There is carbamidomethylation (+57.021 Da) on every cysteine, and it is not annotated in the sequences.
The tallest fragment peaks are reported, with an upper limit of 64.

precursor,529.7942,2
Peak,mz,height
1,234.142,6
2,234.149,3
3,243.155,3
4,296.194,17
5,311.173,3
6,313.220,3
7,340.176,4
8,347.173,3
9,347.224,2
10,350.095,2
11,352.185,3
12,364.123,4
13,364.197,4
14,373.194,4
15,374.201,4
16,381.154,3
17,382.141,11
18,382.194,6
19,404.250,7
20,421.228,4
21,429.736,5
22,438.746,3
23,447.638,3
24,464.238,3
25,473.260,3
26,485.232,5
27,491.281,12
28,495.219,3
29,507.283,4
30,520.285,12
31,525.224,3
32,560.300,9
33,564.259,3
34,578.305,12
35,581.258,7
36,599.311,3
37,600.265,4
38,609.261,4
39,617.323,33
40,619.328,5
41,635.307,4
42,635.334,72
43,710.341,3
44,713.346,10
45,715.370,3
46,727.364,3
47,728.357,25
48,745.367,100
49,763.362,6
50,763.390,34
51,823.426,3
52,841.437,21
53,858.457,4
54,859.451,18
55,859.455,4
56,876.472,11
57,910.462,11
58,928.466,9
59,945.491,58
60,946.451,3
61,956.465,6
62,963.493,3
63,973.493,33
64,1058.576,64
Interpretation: ISIQGS[Dehydrated]SGLSK
Probability correct: 70%
Lower-ranked matches: ISIQGSS[Dehydrated]GLSK - 5%
The fragments leave the site open.
What each peak is (top candidate):
m/z 234.14: y2
m/z 347.22: y3
m/z 404.25: y4
m/z 491.28: y5
m/z 560.30: y6
m/z 617.32: y7
m/z 373.19: y8(2+)
m/z 858.46: y9
m/z 429.74: y9(2+)
m/z 945.49: y10
m/z 473.26: y10(2+)
m/z 599.31: y7-H2O
m/z 727.36: y8-H2O
m/z 728.36: y8-NH3
m/z 364.20: y8-H2O(2+)
m/z 841.44: y9-NH3
m/z 421.23: y9-NH3(2+)
m/z 928.47: y10-NH3
m/z 296.19: b3-H2O
m/z 1058.58: precursor

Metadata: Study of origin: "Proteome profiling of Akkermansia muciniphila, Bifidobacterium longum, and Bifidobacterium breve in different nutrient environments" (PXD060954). Organism of origin: Akkermansia muciniphila ATCC BAA-835. Sample conditions: strain: ATCC BAA-835; treatment: monoculture; medium: BHI base medium; material: cell pellet; time: 24 h. Protease: trypsin. Measurements were performed with timsTOF Pro as the instrument.